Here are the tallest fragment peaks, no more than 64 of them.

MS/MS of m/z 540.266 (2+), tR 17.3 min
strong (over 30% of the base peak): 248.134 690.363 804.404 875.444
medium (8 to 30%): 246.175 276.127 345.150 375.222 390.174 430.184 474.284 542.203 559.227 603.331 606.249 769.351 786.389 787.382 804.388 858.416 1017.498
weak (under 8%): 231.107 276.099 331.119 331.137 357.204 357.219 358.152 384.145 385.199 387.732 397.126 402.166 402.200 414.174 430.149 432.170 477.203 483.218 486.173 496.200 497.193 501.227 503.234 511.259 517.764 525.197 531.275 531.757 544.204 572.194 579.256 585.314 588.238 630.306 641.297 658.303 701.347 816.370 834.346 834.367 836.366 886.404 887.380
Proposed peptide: [+57.0215]-FANSEVEVK
Probability: 90%
Modified residues: carbamidomethylation on the N-terminus; Formula: C47H74N12O17; Observed mass: 1078.517 Da
What each peak is: 375.222 (y3), 390.174 (b3), 474.284 (y4), 477.203 (b4), 531.757 (precursor-17^2+), 588.238 (b5-18), 603.331 (y5), 606.249 (b5), 690.363 (y6), 786.389 (y7-18), 787.382 (y7-17), 804.404 (y7), 858.416 (y8-17), 875.444 (y8)

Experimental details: The proteins underwent trypsin digestion.